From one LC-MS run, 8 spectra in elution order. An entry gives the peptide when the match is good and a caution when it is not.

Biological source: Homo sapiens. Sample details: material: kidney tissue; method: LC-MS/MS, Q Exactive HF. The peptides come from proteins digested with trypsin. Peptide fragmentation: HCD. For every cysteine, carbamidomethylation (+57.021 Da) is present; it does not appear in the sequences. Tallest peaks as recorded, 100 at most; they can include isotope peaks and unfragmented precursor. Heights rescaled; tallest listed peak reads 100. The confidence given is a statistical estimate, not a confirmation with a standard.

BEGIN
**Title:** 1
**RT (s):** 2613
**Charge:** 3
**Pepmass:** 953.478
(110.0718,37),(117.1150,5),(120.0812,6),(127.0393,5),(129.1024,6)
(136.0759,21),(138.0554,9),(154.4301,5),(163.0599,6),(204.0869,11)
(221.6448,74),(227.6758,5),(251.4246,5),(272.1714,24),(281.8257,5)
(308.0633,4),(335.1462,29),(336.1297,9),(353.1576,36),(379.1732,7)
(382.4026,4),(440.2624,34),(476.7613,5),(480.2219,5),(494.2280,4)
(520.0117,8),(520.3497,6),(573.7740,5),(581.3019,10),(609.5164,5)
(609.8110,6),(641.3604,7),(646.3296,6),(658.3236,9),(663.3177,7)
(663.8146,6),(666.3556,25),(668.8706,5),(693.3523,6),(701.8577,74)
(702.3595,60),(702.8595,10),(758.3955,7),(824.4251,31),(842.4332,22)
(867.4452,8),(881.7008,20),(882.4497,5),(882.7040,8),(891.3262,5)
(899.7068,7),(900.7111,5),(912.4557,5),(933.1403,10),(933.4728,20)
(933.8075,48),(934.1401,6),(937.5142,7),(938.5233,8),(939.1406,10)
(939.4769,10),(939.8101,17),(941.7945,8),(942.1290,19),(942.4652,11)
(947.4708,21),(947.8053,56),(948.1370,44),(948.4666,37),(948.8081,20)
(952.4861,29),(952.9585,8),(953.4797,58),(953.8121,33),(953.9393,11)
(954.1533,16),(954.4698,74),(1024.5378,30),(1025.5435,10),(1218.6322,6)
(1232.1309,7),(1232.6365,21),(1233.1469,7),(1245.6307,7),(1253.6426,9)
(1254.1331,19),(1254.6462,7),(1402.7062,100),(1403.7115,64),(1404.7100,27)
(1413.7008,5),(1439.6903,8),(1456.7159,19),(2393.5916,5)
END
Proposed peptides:
  QSHPLTQ[Deamidated]SRSGYIPSGHSLGTPEPAPR 90%
Matched intensity: 61%; Measured neutral mass: 2857.412 Da
Matched peaks: [(110.0718, "imm. H"), (136.0759, "imm. Y"), (272.1714, "y2"), (335.1462, "b3-H2O"), (336.1297, "b3-NH3"), (353.1576, "b3"), (379.1732, "internal-PSGH"), (440.2624, "y4"), (581.3019, "y11^2+"), (609.8110, "y12^2+"), (646.3296, "b6-H2O"), (663.3177, "b12-H2O^2+"), (663.8146, "b12-H2O^2+ isotope"), (666.3556, "y6"), (693.3523, "y14-NH3^2+"), (701.8577, "y14^2+"), (702.3595, "y14^2+ isotope"), (702.8595, "y14^2+ 2nd isotope"), (758.3955, "y15^2+"), (824.4251, "y8"), (937.5142, "y9"), (938.5233, "y9 isotope"), (947.4708, "precursor-H2O^3+"), (947.8053, "precursor-NH3^3+"), (948.1370, "precursor-NH3^3+ isotope"), (948.4666, "precursor-NH3^3+ 2nd isotope"), (948.8081, "precursor-NH3^3+ 3rd isotope"), (953.4797, "precursor^3+"), (953.8121, "precursor^3+ isotope"), (954.1533, "precursor^3+ 2nd isotope"), (1024.5378, "y10"), (1025.5435, "y10 isotope"), (1218.6322, "y12"), (1253.6426, "y24^2+"), (1402.7062, "y14"), (1403.7115, "y14 isotope"), (1404.7100, "y14 2nd isotope"), (1439.6903, "b13-NH3"), (1456.7159, "b13")]

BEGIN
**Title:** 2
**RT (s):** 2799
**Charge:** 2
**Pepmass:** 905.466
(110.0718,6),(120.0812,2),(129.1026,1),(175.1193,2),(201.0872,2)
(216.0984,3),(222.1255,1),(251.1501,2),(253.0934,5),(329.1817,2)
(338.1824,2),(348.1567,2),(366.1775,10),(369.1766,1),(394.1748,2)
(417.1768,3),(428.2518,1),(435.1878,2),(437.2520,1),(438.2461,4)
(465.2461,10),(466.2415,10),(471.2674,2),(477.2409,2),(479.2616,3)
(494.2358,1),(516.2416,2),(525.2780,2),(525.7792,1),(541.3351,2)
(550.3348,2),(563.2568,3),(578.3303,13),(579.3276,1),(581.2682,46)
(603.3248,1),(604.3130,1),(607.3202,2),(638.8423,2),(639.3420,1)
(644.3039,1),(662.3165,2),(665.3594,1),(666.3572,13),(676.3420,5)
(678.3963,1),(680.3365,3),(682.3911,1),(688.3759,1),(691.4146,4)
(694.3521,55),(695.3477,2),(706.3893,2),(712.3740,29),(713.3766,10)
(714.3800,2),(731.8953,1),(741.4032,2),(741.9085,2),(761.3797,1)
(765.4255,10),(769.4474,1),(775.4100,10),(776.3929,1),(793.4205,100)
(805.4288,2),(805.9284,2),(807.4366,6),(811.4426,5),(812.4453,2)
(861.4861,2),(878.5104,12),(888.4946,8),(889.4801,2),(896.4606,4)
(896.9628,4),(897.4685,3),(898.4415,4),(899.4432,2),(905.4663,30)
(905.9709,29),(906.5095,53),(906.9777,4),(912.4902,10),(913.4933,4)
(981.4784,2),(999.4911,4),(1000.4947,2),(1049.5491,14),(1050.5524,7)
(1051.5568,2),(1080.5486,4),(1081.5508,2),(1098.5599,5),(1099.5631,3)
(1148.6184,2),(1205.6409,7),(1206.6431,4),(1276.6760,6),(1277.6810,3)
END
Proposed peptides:
  AQ[Deamidated]FSVAGVHTVPGSPQAR 99%
Matched intensity: 37%; Measured neutral mass: 1808.917 Da
Matched peaks: [(110.0718, "imm. H"), (120.0812, "imm. F"), (175.1193, "y1"), (201.0872, "b2"), (338.1824, "internal-VHT"), (348.1567, "b3"), (417.1768, "b4-H2O"), (435.1878, "b4"), (437.2520, "internal-VHTV"), (471.2674, "y4"), (516.2416, "b5-H2O"), (525.2780, "y10^2+"), (525.7792, "y10^2+ isotope"), (603.3248, "y12^2+"), (638.8423, "y13^2+"), (639.3420, "y13^2+ isotope"), (644.3039, "b7-H2O"), (662.3165, "b7"), (688.3759, "y14^2+"), (712.3740, "y7"), (713.3766, "y7 isotope"), (714.3800, "y7 2nd isotope"), (731.8953, "y15^2+"), (761.3797, "b8"), (805.4288, "y16^2+"), (805.9284, "y16^2+ isotope"), (811.4426, "y8"), (812.4453, "y8 isotope"), (896.4606, "precursor-H2O^2+"), (896.9628, "precursor-H2O^2+ isotope"), (897.4685, "precursor-H2O^2+ 2nd isotope"), (898.4415, "b9"), (899.4432, "b9 isotope"), (905.4663, "precursor^2+"), (905.9709, "precursor^2+ isotope"), (912.4902, "y9"), (913.4933, "y9 isotope"), (981.4784, "b10-H2O"), (999.4911, "b10"), (1000.4947, "b10 isotope"), (1049.5491, "y10"), (1050.5524, "y10 isotope"), (1051.5568, "y10 2nd isotope"), (1080.5486, "b11-H2O"), (1081.5508, "b11-H2O isotope"), (1098.5599, "b11"), (1099.5631, "b11 isotope"), (1148.6184, "y11"), (1205.6409, "y12"), (1206.6431, "y12 isotope"), (1276.6760, "y13"), (1277.6810, "y13 isotope")]

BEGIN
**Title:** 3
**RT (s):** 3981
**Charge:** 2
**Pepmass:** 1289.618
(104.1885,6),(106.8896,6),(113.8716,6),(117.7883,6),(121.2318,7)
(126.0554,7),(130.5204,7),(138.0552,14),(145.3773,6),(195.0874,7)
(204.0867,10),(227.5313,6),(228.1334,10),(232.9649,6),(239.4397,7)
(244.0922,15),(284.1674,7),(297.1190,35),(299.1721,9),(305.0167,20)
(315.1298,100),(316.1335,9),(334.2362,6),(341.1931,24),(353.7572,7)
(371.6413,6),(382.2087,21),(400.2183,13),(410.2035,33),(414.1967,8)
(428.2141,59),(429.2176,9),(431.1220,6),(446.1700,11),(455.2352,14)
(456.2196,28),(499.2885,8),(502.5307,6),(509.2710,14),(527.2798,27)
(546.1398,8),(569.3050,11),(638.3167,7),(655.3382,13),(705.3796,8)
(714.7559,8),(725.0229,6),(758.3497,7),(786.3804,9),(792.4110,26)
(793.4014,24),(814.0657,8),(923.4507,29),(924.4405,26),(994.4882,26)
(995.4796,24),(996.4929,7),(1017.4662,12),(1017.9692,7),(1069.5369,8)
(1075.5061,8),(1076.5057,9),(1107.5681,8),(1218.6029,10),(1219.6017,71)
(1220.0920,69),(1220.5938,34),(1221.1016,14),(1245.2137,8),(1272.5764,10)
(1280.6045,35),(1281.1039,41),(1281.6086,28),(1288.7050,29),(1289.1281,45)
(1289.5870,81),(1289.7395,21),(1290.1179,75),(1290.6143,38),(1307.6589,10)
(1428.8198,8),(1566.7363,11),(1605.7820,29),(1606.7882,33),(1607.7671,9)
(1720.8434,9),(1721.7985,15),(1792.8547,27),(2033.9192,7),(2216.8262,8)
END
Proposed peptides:
  ENALVQMADGNQAQLAMSHLNGHK selected as M+1 50%
  ENALVQMADGNQAQ[Deamidated]LAMSHLNGHK 30%
  ENALVQMADGN[Deamidated]QAQLAMSHLNGHK 5%
Measured neutral mass: 2577.221 Da (M+1 peak)
Matched peaks for the first candidate: [(195.0874, "internal-GH"), (228.1334, "internal-VQ"), (244.0922, "b2"), (284.1674, "y2"), (297.1190, "b3-H2O"), (299.1721, "internal-NAL"), (315.1298, "b3"), (316.1335, "b3 isotope"), (341.1931, "y3"), (400.2183, "a4"), (410.2035, "b4-H2O"), (428.2141, "b4"), (429.2176, "b4 isotope"), (446.1700, "internal-QMAD"), (455.2352, "y4"), (499.2885, "a5"), (509.2710, "b5-H2O"), (527.2798, "b5"), (638.3167, "b6-NH3"), (655.3382, "b6"), (705.3796, "y6"), (786.3804, "b7"), (792.4110, "y7"), (923.4507, "y8"), (994.4882, "y9"), (1017.4662, "y19-NH3^2+"), (1017.9692, "y19-NH3^2+ isotope"), (1075.5061, "y20^2+"), (1107.5681, "y10"), (1218.6029, "y11-NH3"), (1219.6017, "y11-NH3 isotope"), (1280.6045, "precursor-NH3^2+"), (1281.1039, "precursor-NH3^2+ isotope"), (1281.6086, "precursor-NH3^2+ 2nd isotope"), (1566.7363, "b15-NH3"), (1605.7820, "y15"), (1606.7882, "y15 isotope"), (2033.9192, "y19-NH3")]

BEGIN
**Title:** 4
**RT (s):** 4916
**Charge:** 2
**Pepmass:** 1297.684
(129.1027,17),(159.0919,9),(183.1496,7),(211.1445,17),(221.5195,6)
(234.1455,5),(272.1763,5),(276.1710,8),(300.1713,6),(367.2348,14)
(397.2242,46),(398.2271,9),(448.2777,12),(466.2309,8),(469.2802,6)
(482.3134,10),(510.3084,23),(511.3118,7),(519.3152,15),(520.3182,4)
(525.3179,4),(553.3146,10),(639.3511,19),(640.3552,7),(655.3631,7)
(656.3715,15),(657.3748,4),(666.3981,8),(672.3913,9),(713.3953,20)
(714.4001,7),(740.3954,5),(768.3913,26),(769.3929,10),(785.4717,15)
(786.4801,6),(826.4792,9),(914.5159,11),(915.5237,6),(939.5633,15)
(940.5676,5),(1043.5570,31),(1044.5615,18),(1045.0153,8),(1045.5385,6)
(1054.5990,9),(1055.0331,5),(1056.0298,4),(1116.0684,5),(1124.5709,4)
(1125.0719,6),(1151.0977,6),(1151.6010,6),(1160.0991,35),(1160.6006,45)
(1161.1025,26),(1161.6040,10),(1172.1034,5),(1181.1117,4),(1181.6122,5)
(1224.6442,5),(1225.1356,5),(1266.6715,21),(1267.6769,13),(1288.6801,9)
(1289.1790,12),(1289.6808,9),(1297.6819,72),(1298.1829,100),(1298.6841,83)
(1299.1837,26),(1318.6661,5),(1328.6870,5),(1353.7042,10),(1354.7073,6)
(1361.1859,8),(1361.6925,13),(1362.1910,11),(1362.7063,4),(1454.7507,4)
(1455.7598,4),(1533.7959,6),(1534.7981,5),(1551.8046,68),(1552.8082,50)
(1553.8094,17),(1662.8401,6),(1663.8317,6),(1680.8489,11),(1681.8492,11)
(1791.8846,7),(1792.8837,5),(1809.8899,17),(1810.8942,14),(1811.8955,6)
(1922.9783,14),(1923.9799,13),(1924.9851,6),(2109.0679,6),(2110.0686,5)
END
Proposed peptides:
  FKPLWIEEPTSPDDILGHATISK 99%
Matched intensity: 90%; Measured neutral mass: 2593.353 Da
Matched peaks: [(129.1027, "y1-H2O"), (159.0919, "imm. W"), (183.1496, "internal-PL-CO"), (211.1445, "internal-PL"), (234.1455, "y2"), (272.1763, "internal-LW-CO"), (276.1710, "b2"), (300.1713, "internal-LW"), (397.2242, "internal-PLW"), (398.2271, "internal-PLW isotope"), (448.2777, "y4"), (469.2802, "b4-NH3"), (510.3084, "internal-PLWI"), (511.3118, "internal-PLWI isotope"), (519.3152, "y5"), (520.3182, "y5 isotope"), (525.3179, "internal-KPLW"), (639.3511, "y6-NH3"), (640.3552, "y6-NH3 isotope"), (655.3631, "b5-NH3"), (656.3715, "y6"), (657.3748, "y6 isotope"), (672.3913, "b5"), (713.3953, "y7"), (714.4001, "y7 isotope"), (768.3913, "internal-PLWIEE"), (769.3929, "internal-PLWIEE isotope"), (785.4717, "b6"), (786.4801, "b6 isotope"), (826.4792, "y8"), (914.5159, "b7"), (915.5237, "b7 isotope"), (939.5633, "y9"), (940.5676, "y9 isotope"), (1043.5570, "b8"), (1044.5615, "b8 isotope"), (1054.5990, "y10"), (1055.0331, "y19^2+"), (1124.5709, "b20^2+"), (1125.0719, "b20^2+ isotope"), (1151.0977, "y21-H2O^2+"), (1151.6010, "y21-H2O^2+ isotope"), (1160.0991, "y21^2+"), (1160.6006, "y21^2+ isotope"), (1161.1025, "y21^2+ 2nd isotope"), (1161.6040, "y21^2+ 3rd isotope"), (1172.1034, "b21-H2O^2+"), (1181.1117, "b21^2+"), (1181.6122, "b21^2+ isotope"), (1266.6715, "y12"), (1267.6769, "y12 isotope"), (1288.6801, "precursor-H2O^2+"), (1289.1790, "precursor-H2O^2+ isotope"), (1289.6808, "precursor-H2O^2+ 2nd isotope"), (1297.6819, "precursor^2+"), (1298.1829, "precursor^2+ isotope"), (1298.6841, "precursor^2+ 2nd isotope"), (1299.1837, "precursor^2+ 3rd isotope"), (1328.6870, "b11"), (1353.7042, "y13"), (1354.7073, "y13 isotope"), (1454.7507, "y14"), (1455.7598, "y14 isotope"), (1533.7959, "y15-H2O"), (1534.7981, "y15-H2O isotope"), (1551.8046, "y15"), (1552.8082, "y15 isotope"), (1553.8094, "y15 2nd isotope"), (1662.8401, "y16-H2O"), (1663.8317, "y16-H2O isotope"), (1680.8489, "y16"), (1681.8492, "y16 isotope"), (1791.8846, "y17-H2O"), (1792.8837, "y17-H2O isotope"), (1809.8899, "y17"), (1810.8942, "y17 isotope"), (1811.8955, "y17 2nd isotope"), (1922.9783, "y18"), (1923.9799, "y18 isotope"), (1924.9851, "y18 2nd isotope"), (2109.0679, "y19"), (2110.0686, "y19 isotope")]

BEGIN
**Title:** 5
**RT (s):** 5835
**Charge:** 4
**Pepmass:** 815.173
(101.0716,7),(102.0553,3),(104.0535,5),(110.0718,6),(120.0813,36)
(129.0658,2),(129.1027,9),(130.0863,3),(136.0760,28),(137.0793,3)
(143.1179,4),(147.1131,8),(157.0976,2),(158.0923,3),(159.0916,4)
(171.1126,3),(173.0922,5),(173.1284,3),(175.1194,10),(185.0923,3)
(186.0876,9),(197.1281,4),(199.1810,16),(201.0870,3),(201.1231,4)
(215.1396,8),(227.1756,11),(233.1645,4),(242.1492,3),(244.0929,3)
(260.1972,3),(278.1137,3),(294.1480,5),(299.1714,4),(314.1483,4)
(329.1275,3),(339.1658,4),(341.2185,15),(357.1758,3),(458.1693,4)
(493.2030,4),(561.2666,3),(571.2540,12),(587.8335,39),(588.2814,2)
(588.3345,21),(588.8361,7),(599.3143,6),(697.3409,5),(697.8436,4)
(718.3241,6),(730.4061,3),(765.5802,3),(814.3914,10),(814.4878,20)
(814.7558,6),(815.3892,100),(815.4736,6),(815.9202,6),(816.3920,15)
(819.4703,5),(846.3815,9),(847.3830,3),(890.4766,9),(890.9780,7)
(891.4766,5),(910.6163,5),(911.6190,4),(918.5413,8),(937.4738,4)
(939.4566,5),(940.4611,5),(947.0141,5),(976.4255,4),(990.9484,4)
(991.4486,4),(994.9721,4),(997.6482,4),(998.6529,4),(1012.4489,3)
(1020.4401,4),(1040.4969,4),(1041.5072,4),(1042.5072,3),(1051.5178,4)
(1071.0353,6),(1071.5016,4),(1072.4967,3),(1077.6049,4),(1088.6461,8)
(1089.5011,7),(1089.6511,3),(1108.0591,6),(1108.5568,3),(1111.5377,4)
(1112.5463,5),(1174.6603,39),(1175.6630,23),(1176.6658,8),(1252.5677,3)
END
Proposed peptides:
  EINETSSSQLYLLGSYNALPPLHEALLER 90%
Matched intensity: 35%; Measured neutral mass: 3256.663 Da
Matched peaks: [(101.0716, "imm. Q"), (102.0553, "a1"), (110.0718, "imm. H"), (136.0760, "imm. Y"), (137.0793, "imm. Y isotope"), (158.0923, "y1-NH3"), (175.1194, "y1"), (215.1396, "a2"), (299.1714, "internal-NAL"), (339.1658, "b3-H2O"), (357.1758, "b3"), (587.8335, "y10^2+"), (588.3345, "y10^2+ isotope"), (588.8361, "y10^2+ 2nd isotope"), (730.4061, "y6"), (890.4766, "y16^2+"), (890.9780, "y16^2+ isotope"), (891.4766, "y16^2+ 2nd isotope"), (947.0141, "y17^2+"), (976.4255, "b9"), (1071.5016, "b10-H2O"), (1072.4967, "b10-H2O isotope"), (1077.6049, "y9"), (1089.5011, "b10"), (1174.6603, "y10"), (1175.6630, "y10 isotope"), (1176.6658, "y10 2nd isotope"), (1252.5677, "b11")]

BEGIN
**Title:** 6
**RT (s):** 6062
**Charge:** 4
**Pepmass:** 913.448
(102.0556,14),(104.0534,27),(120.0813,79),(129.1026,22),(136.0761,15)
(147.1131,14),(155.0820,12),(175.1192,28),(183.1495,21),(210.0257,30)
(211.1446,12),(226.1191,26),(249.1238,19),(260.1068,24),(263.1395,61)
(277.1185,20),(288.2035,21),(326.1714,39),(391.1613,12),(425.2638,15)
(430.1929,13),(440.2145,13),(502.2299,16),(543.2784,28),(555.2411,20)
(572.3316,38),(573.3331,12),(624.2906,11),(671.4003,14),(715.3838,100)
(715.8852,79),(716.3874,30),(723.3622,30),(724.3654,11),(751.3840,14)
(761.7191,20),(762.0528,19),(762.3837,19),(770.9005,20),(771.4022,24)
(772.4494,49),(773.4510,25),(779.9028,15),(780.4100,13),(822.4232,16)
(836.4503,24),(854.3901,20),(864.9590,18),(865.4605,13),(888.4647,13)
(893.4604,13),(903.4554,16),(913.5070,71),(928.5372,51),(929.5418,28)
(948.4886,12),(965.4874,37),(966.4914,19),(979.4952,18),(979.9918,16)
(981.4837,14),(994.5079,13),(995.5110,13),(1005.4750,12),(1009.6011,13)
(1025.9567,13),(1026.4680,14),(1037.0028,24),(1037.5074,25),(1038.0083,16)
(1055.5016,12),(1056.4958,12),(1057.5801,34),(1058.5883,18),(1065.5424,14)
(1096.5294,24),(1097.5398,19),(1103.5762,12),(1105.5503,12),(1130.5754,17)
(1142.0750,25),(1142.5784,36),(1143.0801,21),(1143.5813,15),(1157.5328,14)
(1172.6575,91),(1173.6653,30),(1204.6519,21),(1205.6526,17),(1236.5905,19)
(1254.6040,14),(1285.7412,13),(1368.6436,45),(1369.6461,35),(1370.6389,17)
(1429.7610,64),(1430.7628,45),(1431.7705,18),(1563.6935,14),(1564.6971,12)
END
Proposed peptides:
  GMNALHVLEMSANPLDNN[Deamidated]GIEPGAFEGVTVFHIR 85%
  GMNALHVLEMSANPLDN[Deamidated]NGIEPGAFEGVTVFHIR 15%
Matched intensity: 70%; Measured neutral mass: 3649.763 Da
Matched peaks for the first candidate: [(102.0556, "imm. E"), (104.0534, "imm. M"), (120.0813, "imm. F"), (155.0820, "internal-PG"), (175.1192, "y1"), (183.1495, "internal-PL-CO"), (211.1446, "internal-PL"), (226.1191, "internal-PGA"), (249.1238, "internal-FE-CO"), (277.1185, "internal-FE"), (288.2035, "y2"), (326.1714, "internal-PLD"), (425.2638, "y3"), (440.2145, "internal-NPLD"), (502.2299, "internal-PGAFE"), (555.2411, "internal-PLDNN[Deamidated]"), (572.3316, "y4"), (573.3331, "y4 isotope"), (624.2906, "b6"), (671.4003, "y5"), (715.3838, "y13^2+"), (715.8852, "y13^2+ isotope"), (716.3874, "y13^2+ 2nd isotope"), (723.3622, "b7"), (724.3654, "b7 isotope"), (761.7191, "y21^3+"), (762.0528, "y21^3+ isotope"), (762.3837, "y21^3+ 2nd isotope"), (770.9005, "y14-H2O^2+"), (771.4022, "y14-H2O^2+ isotope"), (772.4494, "y6"), (773.4510, "y6 isotope"), (779.9028, "y14^2+"), (780.4100, "y14^2+ isotope"), (836.4503, "b8"), (864.9590, "y16^2+"), (865.4605, "y16^2+ isotope"), (928.5372, "y8"), (929.5418, "y8 isotope"), (965.4874, "b9"), (966.4914, "b9 isotope"), (979.4952, "y18^2+"), (979.9918, "y18^2+ isotope"), (1037.0028, "y19^2+"), (1037.5074, "y19^2+ isotope"), (1038.0083, "y19^2+ 2nd isotope"), (1057.5801, "y9"), (1058.5883, "y9 isotope"), (1096.5294, "b10"), (1097.5398, "b10 isotope"), (1142.0750, "y21^2+"), (1142.5784, "y21^2+ isotope"), (1143.0801, "y21^2+ 2nd isotope"), (1143.5813, "y21^2+ 3rd isotope"), (1204.6519, "y10"), (1205.6526, "y10 isotope"), (1236.5905, "b12-H2O"), (1254.6040, "b12"), (1368.6436, "b13"), (1369.6461, "b13 isotope"), (1370.6389, "b13 2nd isotope"), (1429.7610, "y13"), (1430.7628, "y13 isotope"), (1431.7705, "y13 2nd isotope")]

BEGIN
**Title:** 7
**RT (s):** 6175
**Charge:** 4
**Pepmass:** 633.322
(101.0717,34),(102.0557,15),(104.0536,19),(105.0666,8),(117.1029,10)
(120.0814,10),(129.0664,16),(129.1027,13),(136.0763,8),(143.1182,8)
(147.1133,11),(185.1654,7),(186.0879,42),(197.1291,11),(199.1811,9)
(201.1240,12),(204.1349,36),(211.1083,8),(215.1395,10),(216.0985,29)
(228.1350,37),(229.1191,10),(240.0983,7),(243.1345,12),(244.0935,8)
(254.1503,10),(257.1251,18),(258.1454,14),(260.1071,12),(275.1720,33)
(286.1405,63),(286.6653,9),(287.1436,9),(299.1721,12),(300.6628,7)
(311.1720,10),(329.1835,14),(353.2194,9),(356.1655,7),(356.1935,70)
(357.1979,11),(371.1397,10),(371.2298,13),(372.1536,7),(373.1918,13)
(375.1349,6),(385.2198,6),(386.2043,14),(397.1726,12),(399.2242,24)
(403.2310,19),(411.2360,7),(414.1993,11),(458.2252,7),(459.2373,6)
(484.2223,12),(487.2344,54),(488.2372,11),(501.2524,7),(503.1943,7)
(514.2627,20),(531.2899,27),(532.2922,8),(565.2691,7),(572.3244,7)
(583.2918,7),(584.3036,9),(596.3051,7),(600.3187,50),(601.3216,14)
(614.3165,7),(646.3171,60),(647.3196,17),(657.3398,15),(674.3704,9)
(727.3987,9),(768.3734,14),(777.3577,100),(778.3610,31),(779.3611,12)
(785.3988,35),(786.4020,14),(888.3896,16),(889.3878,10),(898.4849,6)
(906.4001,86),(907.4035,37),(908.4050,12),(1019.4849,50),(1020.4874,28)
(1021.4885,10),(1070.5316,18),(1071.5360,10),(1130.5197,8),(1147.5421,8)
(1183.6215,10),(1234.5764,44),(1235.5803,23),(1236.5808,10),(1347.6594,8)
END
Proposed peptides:
  VQQMIGQIDGLISQLEMDQQAGK 99%
Matched intensity: 89%; Measured neutral mass: 2529.259 Da
Matched peaks: [(101.0717, "imm. Q"), (102.0557, "imm. E"), (104.0536, "imm. M"), (129.0664, "internal-AG"), (129.1027, "y1-H2O"), (147.1133, "y1"), (186.0879, "internal-GQ"), (201.1240, "internal-IS"), (204.1349, "y2"), (211.1083, "b2-NH3"), (215.1395, "internal-LE-CO"), (216.0985, "internal-SQ"), (228.1350, "b2"), (229.1191, "internal-ID"), (243.1345, "internal-LE"), (244.0935, "internal-DQ"), (257.1251, "internal-QQ"), (258.1454, "y3-NH3"), (260.1071, "internal-QM"), (275.1720, "y3"), (286.1405, "internal-IDG"), (287.1436, "internal-IDG isotope"), (299.1721, "internal-IGQ"), (311.1720, "internal-ISQ-H2O"), (329.1835, "internal-ISQ"), (356.1935, "b3"), (357.1979, "b3 isotope"), (371.2298, "internal-GLIS"), (372.1536, "internal-DQQ"), (373.1918, "internal-QMI"), (375.1349, "internal-MDQ"), (385.2198, "y4-H2O"), (386.2043, "y4-NH3"), (399.2242, "internal-IDGL"), (403.2310, "y4"), (414.1993, "internal-GQID"), (458.2252, "internal-SQLE"), (459.2373, "a4"), (487.2344, "b4"), (488.2372, "b4 isotope"), (501.2524, "internal-QQMI"), (503.1943, "internal-MDQQ"), (514.2627, "y5-NH3"), (531.2899, "y5"), (532.2922, "y5 isotope"), (565.2691, "y10-H2O^2+"), (572.3244, "a5"), (583.2918, "b5-NH3"), (600.3187, "b5"), (601.3216, "b5 isotope"), (646.3171, "y6"), (647.3196, "y6 isotope"), (657.3398, "b6"), (768.3734, "b7-NH3"), (777.3577, "y7"), (778.3610, "y7 isotope"), (779.3611, "y7 2nd isotope"), (785.3988, "b7"), (786.4020, "b7 isotope"), (888.3896, "y8-H2O"), (889.3878, "y8-H2O isotope"), (898.4849, "b8"), (906.4001, "y8"), (907.4035, "y8 isotope"), (908.4050, "y8 2nd isotope"), (1019.4849, "y9"), (1020.4874, "y9 isotope"), (1021.4885, "y9 2nd isotope"), (1070.5316, "b10"), (1071.5360, "b10 isotope"), (1130.5197, "y10-NH3"), (1147.5421, "y10"), (1183.6215, "b11"), (1234.5764, "y11"), (1235.5803, "y11 isotope"), (1236.5808, "y11 2nd isotope"), (1347.6594, "y12")]

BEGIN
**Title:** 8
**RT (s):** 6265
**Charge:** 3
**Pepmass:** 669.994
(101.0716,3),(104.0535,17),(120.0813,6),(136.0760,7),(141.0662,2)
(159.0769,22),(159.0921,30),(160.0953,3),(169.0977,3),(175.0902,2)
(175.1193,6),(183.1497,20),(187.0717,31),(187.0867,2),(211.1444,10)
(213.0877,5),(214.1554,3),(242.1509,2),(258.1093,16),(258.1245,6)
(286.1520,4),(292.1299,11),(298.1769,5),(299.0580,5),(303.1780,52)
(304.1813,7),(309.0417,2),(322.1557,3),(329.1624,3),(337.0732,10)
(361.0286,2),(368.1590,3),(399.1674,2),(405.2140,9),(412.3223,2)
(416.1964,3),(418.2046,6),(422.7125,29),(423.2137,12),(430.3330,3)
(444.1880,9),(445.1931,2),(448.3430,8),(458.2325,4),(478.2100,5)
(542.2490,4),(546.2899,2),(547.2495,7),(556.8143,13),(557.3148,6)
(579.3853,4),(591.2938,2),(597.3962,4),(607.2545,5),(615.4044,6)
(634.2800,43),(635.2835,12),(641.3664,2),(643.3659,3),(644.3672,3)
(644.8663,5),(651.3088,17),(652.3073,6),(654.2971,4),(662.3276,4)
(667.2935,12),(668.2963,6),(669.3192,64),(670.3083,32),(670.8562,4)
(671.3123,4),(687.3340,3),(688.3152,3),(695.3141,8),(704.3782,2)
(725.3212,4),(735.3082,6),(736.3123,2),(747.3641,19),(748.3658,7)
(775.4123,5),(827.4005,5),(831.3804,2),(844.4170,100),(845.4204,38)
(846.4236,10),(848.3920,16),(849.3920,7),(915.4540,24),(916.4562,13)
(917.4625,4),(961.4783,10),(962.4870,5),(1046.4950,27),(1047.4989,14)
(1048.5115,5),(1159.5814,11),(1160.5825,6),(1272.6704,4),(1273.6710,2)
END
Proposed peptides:
  DAAWYQLLMAPLSEDQR selected as M+1 90%
Matched intensity: 75%; Measured neutral mass: 2006.960 Da (M+1 peak)
Matched peaks: [(101.0716, "imm. Q"), (104.0535, "imm. M"), (136.0760, "imm. Y"), (159.0769, "a2"), (159.0921, "imm. W"), (160.0953, "imm. W isotope"), (169.0977, "internal-AP"), (175.1193, "y1"), (183.1497, "internal-PL-CO"), (187.0717, "b2"), (211.1444, "internal-PL"), (214.1554, "internal-QL-CO"), (242.1509, "internal-QL"), (258.1093, "b3"), (258.1245, "internal-AW"), (286.1520, "y2-NH3"), (292.1299, "internal-YQ"), (298.1769, "internal-PLS"), (303.1780, "y2"), (304.1813, "y2 isotope"), (329.1624, "internal-AAW"), (405.2140, "internal-YQL"), (416.1964, "a4"), (418.2046, "y3"), (422.7125, "y7^2+"), (423.2137, "y7^2+ isotope"), (444.1880, "b4"), (445.1931, "internal-LSED"), (458.2325, "y8^2+"), (478.2100, "internal-WYQ"), (542.2490, "internal-PLSED"), (547.2495, "y4"), (591.2938, "internal-WYQL"), (607.2545, "b5"), (634.2800, "y5"), (635.2835, "y5 isotope"), (670.3083, "internal-PLSEDQ"), (671.3123, "internal-PLSEDQ isotope"), (735.3082, "b6"), (736.3123, "b6 isotope"), (747.3641, "y6"), (748.3658, "y6 isotope"), (844.4170, "y7"), (845.4204, "y7 isotope"), (846.4236, "y7 2nd isotope"), (848.3920, "b7"), (849.3920, "b7 isotope"), (915.4540, "y8"), (916.4562, "y8 isotope"), (917.4625, "y8 2nd isotope"), (961.4783, "b8"), (962.4870, "b8 isotope"), (1046.4950, "y9"), (1047.4989, "y9 isotope"), (1048.5115, "y9 2nd isotope"), (1159.5814, "y10"), (1160.5825, "y10 isotope"), (1272.6704, "y11"), (1273.6710, "y11 isotope")]